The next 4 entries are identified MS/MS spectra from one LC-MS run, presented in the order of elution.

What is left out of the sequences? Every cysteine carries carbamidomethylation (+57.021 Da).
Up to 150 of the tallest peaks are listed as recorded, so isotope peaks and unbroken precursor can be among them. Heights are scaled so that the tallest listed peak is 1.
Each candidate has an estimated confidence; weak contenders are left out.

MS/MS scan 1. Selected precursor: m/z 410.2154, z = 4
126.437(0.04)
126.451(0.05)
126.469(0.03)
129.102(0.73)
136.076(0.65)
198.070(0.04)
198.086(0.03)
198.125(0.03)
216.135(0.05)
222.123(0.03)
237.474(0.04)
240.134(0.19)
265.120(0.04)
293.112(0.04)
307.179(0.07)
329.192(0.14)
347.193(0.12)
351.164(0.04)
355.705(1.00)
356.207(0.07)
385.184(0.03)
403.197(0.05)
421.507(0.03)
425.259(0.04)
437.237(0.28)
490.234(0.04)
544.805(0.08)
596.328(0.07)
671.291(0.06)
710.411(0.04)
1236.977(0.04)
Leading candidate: EKYESKYPGARPGR 90%
Modifications: none
Theoretical neutral mass: 1636.8322 Da
Precursor error: +0.2 ppm
Cleavages seen: 6 of 13
Precursor neutral mass: 1636.832 Da
Order not shown by the fragments: E1-E4, S5-K6, G9-A10, P12-R14
Peak annotations: y3 = 329.19, y6(2+) = 307.18, y7 = 710.41, y7(2+) = 355.71, y7(3+) = 237.47, y8(2+) = 437.24, y10(2+) = 544.81, b10(3+) = 385.18, y6-NH3 = 596.33, y7-NH3(2+) = 347.19, b2-H2O = 240.13, b3-H2O = 403.20, internal SK-H2O = 198.13, internal SK = 216.14, internal YE = 293.11, Y immonium = 136.08, y7(2+) iso1 = 356.21

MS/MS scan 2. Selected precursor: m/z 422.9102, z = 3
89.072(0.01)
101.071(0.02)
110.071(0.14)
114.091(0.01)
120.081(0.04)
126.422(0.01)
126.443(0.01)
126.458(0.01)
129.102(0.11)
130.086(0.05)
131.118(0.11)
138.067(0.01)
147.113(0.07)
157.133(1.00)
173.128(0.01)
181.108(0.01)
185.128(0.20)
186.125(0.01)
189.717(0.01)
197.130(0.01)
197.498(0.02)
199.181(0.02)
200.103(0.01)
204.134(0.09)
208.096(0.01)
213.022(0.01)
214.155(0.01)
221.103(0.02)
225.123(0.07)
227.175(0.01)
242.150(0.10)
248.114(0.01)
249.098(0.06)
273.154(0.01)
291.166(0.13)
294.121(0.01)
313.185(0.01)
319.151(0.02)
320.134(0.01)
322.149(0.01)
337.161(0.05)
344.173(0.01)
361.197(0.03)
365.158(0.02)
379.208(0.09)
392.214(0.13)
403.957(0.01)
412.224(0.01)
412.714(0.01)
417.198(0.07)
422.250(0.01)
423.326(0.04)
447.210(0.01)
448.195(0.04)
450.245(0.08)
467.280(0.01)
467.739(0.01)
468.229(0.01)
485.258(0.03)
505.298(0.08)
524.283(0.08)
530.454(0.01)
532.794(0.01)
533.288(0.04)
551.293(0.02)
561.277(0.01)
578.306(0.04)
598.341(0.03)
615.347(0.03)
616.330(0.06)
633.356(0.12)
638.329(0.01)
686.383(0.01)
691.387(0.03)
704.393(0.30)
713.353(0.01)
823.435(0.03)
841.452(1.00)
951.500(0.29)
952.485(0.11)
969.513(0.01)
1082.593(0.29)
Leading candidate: AILQHAQITSGK 99%
Modifications: none
Theoretical neutral mass: 1265.7092 Da
Precursor error: -0.3 ppm
Cleavages seen: 11 of 11
Precursor neutral mass: 1265.709 Da
Order not shown by the fragments: none
Peak annotations: y1 = 147.11, y2 = 204.13, y3 = 291.17, y4 = 392.21, y5 = 505.30, y6 = 633.36, y7 = 704.39, y8 = 841.45, y9 = 969.51, y9(2+) = 485.26, y10 = 1082.59, y11(2+) = 598.34, b2 = 185.13, y1-H2O = 129.10, y1-NH3 = 130.09, y2-H2O = 186.13, y3-H2O = 273.15, y6-H2O = 615.35, y6-NH3 = 616.33, y7-H2O = 686.38, y8-H2O = 823.44, y8-H2O(2+) = 412.22, y8-NH3(2+) = 412.71, y9-H2O = 951.50, y9-NH3 = 952.49, y10-H2O(2+) = 532.79, y10-NH3(2+) = 533.29, a2 = 157.13, internal IL-CO = 199.18, internal AQ = 200.10, internal LQ-CO = 214.16, internal IL = 227.18, internal LQ = 242.15, internal AQI = 313.19, internal QHA = 337.16, internal LQH = 379.21, internal LQHA = 450.25, Q immonium = 101.07, H immonium = 110.07

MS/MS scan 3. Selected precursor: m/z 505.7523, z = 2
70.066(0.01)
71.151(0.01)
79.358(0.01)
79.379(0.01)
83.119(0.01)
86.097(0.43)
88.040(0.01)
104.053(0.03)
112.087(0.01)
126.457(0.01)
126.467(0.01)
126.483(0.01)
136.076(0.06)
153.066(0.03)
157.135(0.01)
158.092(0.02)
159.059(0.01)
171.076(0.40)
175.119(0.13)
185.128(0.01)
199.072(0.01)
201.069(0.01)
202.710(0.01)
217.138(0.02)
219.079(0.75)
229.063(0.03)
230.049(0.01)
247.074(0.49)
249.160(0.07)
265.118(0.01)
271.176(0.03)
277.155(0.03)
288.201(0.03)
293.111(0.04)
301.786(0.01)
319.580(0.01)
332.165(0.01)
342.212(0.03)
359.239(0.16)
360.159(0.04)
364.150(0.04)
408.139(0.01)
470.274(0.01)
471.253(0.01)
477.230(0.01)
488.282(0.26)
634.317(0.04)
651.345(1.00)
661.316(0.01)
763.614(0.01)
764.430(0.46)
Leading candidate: DMIYEALR 99%
Modifications: none
Theoretical neutral mass: 1009.4903 Da
Precursor error: -0.2 ppm
Cleavages seen: 6 of 7
Precursor neutral mass: 1009.490 Da
Order not shown by the fragments: D1-M2
Peak annotations: y1 = 175.12, y2 = 288.20, y3 = 359.24, y4 = 488.28, y5 = 651.35, y6 = 764.43, b2 = 247.07, b3 = 360.16, y1-NH3 = 158.09, y2-NH3 = 271.18, y3-NH3 = 342.21, y4-H2O = 470.27, y4-NH3 = 471.25, y5-NH3 = 634.32, b2-H2O = 229.06, a1 = 88.04, a2 = 219.08, a3 = 332.17, internal AL-CO = 157.14, internal AL = 185.13, internal IY-CO = 249.16, internal YE-CO = 265.12, internal IY = 277.16, internal YE = 293.11, internal YEA = 364.15, internal IYEA = 477.23, L/I immonium = 86.10, M immonium = 104.05, R-NH3 immonium = 112.09, Y immonium = 136.08

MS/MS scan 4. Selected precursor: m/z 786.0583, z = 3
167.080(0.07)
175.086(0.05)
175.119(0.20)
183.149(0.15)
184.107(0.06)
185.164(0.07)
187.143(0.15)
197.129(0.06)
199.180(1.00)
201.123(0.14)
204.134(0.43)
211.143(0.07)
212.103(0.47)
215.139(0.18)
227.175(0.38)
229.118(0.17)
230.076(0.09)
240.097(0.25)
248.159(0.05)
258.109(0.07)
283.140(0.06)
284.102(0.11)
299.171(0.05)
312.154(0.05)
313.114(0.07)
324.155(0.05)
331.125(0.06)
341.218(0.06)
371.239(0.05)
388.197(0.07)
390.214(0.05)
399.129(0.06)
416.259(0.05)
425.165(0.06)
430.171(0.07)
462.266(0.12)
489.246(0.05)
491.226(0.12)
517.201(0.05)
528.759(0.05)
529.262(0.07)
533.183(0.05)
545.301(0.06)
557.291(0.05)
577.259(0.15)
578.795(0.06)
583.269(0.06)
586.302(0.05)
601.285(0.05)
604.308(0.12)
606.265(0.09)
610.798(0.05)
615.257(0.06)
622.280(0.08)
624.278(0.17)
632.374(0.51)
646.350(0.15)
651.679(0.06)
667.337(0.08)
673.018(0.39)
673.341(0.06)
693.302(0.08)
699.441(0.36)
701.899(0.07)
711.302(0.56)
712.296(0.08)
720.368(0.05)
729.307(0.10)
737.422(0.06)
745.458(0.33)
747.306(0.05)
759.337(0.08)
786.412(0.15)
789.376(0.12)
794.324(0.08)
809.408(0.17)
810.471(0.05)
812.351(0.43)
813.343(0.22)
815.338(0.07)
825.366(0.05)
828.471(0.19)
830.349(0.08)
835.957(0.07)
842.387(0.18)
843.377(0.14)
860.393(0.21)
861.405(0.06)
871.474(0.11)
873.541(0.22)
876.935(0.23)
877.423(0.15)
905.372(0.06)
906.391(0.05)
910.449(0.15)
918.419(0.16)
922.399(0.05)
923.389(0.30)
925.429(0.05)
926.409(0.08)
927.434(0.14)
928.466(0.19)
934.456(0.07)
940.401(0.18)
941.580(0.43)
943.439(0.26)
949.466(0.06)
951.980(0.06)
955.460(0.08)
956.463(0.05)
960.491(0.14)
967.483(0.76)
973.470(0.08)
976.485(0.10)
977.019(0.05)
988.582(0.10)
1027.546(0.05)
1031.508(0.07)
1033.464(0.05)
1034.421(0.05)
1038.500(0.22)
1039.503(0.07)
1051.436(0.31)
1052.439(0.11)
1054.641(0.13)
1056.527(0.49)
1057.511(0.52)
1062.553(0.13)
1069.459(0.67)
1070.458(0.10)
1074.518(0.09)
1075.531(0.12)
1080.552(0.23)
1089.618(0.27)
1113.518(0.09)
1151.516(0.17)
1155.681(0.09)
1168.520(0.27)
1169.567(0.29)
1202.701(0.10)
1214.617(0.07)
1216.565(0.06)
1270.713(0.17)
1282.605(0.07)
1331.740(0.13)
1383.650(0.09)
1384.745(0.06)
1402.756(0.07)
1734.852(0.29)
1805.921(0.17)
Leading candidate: FSQQLPPEWYLGTYTEVAAR 90%
Modifications: none
Theoretical neutral mass: 2355.1535 Da
Precursor error: -0.2 ppm
Cleavages seen: 11 of 19
Precursor neutral mass: 2355.153 Da
Order not shown by the fragments: F1-Q4, P6-W9, V17-A19
Peak annotations: y1 = 175.12, y4 = 416.26, y5 = 545.30, y6 = 646.35, y7 = 809.41, y8 = 910.45, y9 = 967.48, y10 = 1080.55, y15(2+) = 876.94, b4 = 491.23, b5 = 604.31, b9 = 1113.52, y9-H2O = 949.47, y10-H2O = 1062.55, y15-H2O = 1734.85, b5-H2O = 586.30

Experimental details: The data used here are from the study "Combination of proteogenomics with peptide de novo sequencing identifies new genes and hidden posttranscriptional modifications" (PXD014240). The sample was sourced from Sordaria macrospora. Recorded for this sample: strain: R19027 (wild type); genotype: wild type; genome: PRJNA391581; material: mycelium; time: 7 days; medium: BMM liquid medium; method: trypsin digestion, pH 8. Digestion enzyme: trypsin.